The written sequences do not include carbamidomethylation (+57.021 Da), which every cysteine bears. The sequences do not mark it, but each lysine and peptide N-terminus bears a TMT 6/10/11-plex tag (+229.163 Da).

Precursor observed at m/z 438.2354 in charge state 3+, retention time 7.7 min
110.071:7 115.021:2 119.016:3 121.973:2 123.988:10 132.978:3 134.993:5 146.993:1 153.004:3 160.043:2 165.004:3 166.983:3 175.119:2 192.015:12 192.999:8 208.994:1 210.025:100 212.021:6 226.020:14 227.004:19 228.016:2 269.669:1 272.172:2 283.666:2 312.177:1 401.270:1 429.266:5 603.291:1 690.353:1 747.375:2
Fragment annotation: 110.071 Imm-H, 175.119 y1, 283.666 b4²⁺, 312.177 b5²⁺, 401.270 a3, 429.266 b3, 690.353 y7, 747.375 y8
Candidate peptides: {"AGAHGSSAAAQR": 0.90}
PTMs: only the fixed ones
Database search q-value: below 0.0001
From protein: Formylglycine-generating enzyme (Sumf1, Q8R0F3)
Protein positions: 56-67
Taxon: Mus musculus
Order not shown by the fragments: A1-A3, S6-Q11

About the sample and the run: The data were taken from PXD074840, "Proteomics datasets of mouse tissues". This sample is of Mus musculus origin. Conditions of this sample: strain: C57BL/6N; sex: male and female mixed in TMT set. Proteolysis: trypsin. Fragmentation was carried out by HCD, with Orbitrap Exploris 240 as the instrument.